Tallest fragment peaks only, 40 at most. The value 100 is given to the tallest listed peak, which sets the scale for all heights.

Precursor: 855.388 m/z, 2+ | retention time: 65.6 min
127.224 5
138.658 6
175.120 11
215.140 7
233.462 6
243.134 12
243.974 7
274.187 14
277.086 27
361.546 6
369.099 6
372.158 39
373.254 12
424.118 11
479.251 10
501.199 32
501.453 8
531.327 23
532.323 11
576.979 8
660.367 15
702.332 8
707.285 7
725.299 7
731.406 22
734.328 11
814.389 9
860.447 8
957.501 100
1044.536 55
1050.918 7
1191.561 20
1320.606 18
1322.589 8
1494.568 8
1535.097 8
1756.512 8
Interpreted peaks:
| m/z | ion |
|---|---|
| 175.120 | y_1 |
| 215.140 | a_2 |
| 243.134 | b_2 |
| 274.187 | y_2 |
| 277.086 | int M(+15.99)E |
| 372.158 | b_3-H2O |
| 373.254 | y_3 |
| 424.118 | int M(+15.99)EM(+15.99) |
| 479.251 | y_9^2 |
| 501.199 | b_4-H2O |
| 531.327 | y_5 |
| 660.367 | y_6 |
| 702.332 | y_13-CH4SO^2 |
| 731.406 | y_7 |
| 734.328 | y_13^2 |
| 860.447 | y_8 |
| 957.501 | y_9 |
| 1044.536 | y_10 |
| 1191.561 | y_11 |
| 1320.606 | y_12 |
Leading candidate: EIM(+15.99)EM(+15.99)SPEAEGTVVR (0.99)
Explained intensity: 79% | Cleavages seen: 12 of 14 | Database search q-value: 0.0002 | Species: Saccharomyces cerevisiae | Neutral mass: 1708.761 Da | Order taken from the database: E1-I2, G11-T12

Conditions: Sample origin: Saccharomyces cerevisiae. FLAG-tagged Xrn1 interactome affinity purified from yeast, separated by SDS-PAGE, in-gel trypsin digestion, LC-MS/MS on Q Exactive. Recorded for this sample: treatment: anti-FLAG pull-down (bait Xrn1-FLAG); extract: SDS-PAGE in-gel tryptic digest. Cleaved with trypsin. Instrument and fragmentation method: Q Exactive, HCD.